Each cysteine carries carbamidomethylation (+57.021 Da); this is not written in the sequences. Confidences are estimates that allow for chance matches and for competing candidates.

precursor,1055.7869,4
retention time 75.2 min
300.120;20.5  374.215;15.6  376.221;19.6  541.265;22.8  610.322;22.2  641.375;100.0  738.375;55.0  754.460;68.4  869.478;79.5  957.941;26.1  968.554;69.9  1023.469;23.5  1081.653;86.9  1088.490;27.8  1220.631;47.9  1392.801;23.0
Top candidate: FDDMGHLHSLTSSSLDLGMMIPSDLQGPGVLVDLPAVAQR [about even]
Neutral mass: 4219.118 Da
Peak identities: 641.375 (y(6)), 1081.653 (y(10)), 869.478 (y(8)), 968.554 (y(9)), 754.460 (y(7)), 1088.490 (b(20)(2+)), 541.265 (int. PSDLQ), 300.120 (int. PSD), 374.215 (y(3))

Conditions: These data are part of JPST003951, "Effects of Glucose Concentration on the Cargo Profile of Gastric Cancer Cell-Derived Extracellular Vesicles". Species of origin: Mus musculus. Sample details: strain: GAN-KP gastric cancer cells; material: extracellular vesicles from conditioned medium. Digested with trypsin. Spectra from Q Exactive.